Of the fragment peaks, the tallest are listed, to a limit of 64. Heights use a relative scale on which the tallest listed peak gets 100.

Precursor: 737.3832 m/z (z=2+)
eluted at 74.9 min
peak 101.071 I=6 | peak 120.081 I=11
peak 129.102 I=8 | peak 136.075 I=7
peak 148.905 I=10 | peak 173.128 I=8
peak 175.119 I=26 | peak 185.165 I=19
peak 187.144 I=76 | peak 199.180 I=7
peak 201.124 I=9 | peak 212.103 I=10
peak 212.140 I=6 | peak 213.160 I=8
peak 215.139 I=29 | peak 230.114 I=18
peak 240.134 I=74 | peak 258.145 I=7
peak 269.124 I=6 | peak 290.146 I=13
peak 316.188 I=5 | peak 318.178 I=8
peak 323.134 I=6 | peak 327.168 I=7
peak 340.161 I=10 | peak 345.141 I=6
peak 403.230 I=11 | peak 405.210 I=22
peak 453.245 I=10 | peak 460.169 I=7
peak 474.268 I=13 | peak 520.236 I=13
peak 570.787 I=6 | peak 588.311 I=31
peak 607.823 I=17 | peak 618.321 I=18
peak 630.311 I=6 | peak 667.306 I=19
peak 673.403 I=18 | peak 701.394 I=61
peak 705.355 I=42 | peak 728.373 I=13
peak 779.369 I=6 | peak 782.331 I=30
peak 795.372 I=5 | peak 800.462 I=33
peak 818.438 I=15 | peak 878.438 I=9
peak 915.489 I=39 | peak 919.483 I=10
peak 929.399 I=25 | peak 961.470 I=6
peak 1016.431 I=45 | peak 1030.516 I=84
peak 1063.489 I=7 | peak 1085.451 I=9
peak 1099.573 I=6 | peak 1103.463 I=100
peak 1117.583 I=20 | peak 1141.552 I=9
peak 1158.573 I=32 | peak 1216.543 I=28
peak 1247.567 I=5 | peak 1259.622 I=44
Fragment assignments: 175.119: y1 +R | 290.146: y2 +D | 403.230: y3 +I | 474.268: y4 +A | 588.311: y5 +N | 701.394: y6 +L | 800.462: y7 +V | 915.489: y8 +D | 1030.516: y9 +D | 1158.573: y10 +Q | 1259.622: y11 +T | 630.311: y11(2+) | 215.139: b2 +TL | 316.188: b3 +T | 1141.552: y10-NH3 | 570.787: y10-H2O(2+) | 187.144: a2 | 728.373: precursor-H2O(2+) | 185.165: internal VL-CO | 212.103: internal TQ-H2O | 213.160: internal VL | 230.114: internal TQ | 345.141: internal TQD | 460.169: internal TQDD | 101.071: Imm-Q
Putative IDs:
#1 TLTQDDVLNAIDR	0.99
Molecular formula: C61H104N18O24 | Intensity explained: 47% | Species: Pisum sativum
Probably co-isolated: GTVLSSFDFDSNGK, charge 2, m/z 737.35; its peaks: 258.145: b3 | 318.178: y3 | 405.210: y4 | 520.236: y5 | 667.306: y6 | 782.331: y7 | 929.399: y8 | 1016.431: y9 | 1103.463: y10 | 1216.543: y11

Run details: Sampled organism(s): Lathyrus oleraceus. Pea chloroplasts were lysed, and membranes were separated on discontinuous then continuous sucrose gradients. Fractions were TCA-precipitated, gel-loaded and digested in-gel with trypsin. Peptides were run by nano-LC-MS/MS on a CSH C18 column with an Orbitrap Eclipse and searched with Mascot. Recorded for this sample: material: chloroplast membrane fraction; extract: sucrose gradient membrane fraction, in-gel tryptic digest. Proteins were digested with trypsin. Measurements were performed with Orbitrap Eclipse as the instrument.